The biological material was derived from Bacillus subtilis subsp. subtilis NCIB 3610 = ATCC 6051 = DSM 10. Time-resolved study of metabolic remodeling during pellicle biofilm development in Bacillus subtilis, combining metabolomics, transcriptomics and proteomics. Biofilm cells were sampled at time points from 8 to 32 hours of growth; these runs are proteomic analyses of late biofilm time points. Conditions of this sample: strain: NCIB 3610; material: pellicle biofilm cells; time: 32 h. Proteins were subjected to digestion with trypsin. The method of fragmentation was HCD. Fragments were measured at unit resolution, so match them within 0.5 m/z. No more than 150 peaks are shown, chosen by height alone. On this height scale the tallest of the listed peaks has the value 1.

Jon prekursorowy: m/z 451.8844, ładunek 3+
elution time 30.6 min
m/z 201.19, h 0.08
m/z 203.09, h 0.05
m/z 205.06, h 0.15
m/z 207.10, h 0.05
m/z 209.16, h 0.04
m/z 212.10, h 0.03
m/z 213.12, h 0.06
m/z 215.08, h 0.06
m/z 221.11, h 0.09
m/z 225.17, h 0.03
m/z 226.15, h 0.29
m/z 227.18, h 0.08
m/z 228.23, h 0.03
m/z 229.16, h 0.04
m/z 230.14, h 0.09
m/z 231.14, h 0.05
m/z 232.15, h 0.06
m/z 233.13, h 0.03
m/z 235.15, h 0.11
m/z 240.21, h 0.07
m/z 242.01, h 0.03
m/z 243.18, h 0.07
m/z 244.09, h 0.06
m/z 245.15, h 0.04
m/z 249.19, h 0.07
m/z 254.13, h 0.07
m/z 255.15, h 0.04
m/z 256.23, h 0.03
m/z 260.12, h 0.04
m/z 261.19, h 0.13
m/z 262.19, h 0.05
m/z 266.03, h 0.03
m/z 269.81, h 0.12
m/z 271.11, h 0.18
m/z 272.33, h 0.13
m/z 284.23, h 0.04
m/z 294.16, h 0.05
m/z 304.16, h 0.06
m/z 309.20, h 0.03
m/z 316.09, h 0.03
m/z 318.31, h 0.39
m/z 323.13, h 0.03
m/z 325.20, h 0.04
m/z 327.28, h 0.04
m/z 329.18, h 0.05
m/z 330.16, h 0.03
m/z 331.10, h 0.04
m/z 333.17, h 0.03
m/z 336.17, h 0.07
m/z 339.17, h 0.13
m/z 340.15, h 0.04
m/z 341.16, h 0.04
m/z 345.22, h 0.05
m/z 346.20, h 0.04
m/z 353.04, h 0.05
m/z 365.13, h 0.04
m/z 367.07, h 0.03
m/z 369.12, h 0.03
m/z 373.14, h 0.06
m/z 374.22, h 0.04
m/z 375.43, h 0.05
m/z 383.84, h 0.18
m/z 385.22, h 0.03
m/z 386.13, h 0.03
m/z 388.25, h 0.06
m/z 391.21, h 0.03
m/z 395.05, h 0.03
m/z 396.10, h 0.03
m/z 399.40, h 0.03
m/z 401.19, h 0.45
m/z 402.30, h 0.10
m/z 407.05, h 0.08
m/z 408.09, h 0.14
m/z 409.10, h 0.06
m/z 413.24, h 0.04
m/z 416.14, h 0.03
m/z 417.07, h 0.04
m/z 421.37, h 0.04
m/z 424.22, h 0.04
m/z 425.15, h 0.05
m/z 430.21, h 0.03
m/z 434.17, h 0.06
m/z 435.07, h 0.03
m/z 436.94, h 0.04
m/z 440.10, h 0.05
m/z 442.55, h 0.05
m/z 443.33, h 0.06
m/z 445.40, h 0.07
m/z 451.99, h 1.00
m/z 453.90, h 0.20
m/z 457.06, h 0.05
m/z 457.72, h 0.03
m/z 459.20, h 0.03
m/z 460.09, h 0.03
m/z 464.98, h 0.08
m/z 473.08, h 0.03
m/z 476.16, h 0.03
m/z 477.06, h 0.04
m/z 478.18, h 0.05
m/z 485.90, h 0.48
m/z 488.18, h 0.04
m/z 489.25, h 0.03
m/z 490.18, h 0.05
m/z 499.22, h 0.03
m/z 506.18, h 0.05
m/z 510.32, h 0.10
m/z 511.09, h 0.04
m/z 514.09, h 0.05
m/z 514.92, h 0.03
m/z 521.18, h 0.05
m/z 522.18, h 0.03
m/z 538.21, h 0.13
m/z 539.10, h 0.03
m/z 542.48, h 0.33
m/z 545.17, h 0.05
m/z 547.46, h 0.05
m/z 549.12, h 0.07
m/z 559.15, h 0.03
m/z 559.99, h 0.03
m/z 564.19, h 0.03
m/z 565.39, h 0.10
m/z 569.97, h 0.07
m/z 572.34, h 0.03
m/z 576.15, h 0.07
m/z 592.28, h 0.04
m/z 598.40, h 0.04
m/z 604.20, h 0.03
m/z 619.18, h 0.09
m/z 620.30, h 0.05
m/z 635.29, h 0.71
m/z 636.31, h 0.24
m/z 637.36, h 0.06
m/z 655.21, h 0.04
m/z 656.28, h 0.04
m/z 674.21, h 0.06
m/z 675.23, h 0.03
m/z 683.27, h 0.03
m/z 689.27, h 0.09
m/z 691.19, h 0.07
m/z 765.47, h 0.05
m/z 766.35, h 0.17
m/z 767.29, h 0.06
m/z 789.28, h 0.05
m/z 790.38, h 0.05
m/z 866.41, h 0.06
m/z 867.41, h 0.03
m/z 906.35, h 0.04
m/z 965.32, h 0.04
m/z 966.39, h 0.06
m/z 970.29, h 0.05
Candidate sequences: {"GNVLGM(+15.99)MPHPER": "90%", "GNVLGMM(+15.99)PHPER": "10%"}
Localization is not certain.
Theoretical neutral mass: 1352.6329 Da | Precursor error: -1.1 ppm | Bond coverage: 7 of 11 | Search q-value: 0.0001 | From protein: Phosphoribosylformylglycinamidine synthase subunit PurQ (purQ, P12041) | Species: Bacillus subtilis | Neutral mass: 1352.631 Da | Order taken from the database: G1-V3, G5-M6, E11-R12
Peak annotations for the leading candidate:
y3++ 201.19
a3 243.18
b3-NH3 254.13
y4++ 269.81
b3 271.11
y2 304.16
y5++ 318.31
y6++ 383.84
y3 401.19
y3 iso1 402.30
y8++ 485.90
y4 538.21
y4 iso1 539.10
y9++ 542.48
y5 635.29
y5 iso1 636.31
y6 766.35
y6 iso1 767.29